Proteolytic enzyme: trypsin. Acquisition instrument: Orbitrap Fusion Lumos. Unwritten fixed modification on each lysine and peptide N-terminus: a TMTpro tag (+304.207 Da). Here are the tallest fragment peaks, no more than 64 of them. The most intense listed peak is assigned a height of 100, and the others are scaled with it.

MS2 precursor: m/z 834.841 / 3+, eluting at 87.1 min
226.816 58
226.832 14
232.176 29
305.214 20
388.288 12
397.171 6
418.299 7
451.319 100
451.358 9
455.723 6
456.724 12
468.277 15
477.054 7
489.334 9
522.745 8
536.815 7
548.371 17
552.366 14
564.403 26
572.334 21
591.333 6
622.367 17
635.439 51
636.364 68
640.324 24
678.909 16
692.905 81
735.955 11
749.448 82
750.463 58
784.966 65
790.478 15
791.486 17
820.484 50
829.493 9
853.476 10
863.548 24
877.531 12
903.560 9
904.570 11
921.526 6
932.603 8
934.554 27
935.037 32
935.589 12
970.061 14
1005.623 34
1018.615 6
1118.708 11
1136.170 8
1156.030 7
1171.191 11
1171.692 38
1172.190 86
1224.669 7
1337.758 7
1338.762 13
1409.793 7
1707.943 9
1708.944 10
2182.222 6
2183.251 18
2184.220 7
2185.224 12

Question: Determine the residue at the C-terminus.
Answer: K (lysine).

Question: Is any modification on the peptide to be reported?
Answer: Negative.

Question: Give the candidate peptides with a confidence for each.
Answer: YGDKAQLLAAIDALK, probability 0.99

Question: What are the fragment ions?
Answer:
305.214 cleaved tag
451.319 y1
468.277 b1
536.815 b4^2
564.403 y2
572.334 b5^2
635.439 y3
636.364 b6^2
640.324 b3
692.905 b7^2
749.448 b8^2
750.463 y4
784.966 b9^2
820.484 b10^2
863.548 y5
970.061 b13^2
1005.623 y7
1118.708 y8